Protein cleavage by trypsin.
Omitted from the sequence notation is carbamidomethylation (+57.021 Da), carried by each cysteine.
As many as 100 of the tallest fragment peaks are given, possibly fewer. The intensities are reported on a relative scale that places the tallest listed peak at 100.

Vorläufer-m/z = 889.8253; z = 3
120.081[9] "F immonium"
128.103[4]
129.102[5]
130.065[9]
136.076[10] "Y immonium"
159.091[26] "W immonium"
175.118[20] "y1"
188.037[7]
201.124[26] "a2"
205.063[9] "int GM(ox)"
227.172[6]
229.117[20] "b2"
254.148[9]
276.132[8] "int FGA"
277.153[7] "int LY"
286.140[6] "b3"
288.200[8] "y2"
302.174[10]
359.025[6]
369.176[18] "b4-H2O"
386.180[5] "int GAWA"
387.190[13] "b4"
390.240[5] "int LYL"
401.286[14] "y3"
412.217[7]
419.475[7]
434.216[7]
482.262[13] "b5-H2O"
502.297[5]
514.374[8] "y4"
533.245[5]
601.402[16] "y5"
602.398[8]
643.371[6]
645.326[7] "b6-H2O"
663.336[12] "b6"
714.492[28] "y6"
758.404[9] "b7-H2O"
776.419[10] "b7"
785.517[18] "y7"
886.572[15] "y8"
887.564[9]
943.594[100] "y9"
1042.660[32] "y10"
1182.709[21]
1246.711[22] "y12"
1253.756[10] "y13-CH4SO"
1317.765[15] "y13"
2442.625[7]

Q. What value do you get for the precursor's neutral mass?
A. 2666.454 Da, found by subtracting 1.00728 from the m/z and multiplying the difference by 3.

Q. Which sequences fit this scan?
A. DIGTLYLLFGAWAGM(ox)VGTALSILIR [0.99]

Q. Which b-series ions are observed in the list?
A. b2, b3, b4, b6 and b7.

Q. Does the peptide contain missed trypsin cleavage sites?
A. None present.

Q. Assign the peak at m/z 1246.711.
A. mz=1246.711; ion=y12; description=the last 12 residues (GMVGTALSILIR), charge 1+

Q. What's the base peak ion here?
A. That peak, m/z 943.594, is y9: the last 9 residues (GTALSILIR), charge 1+.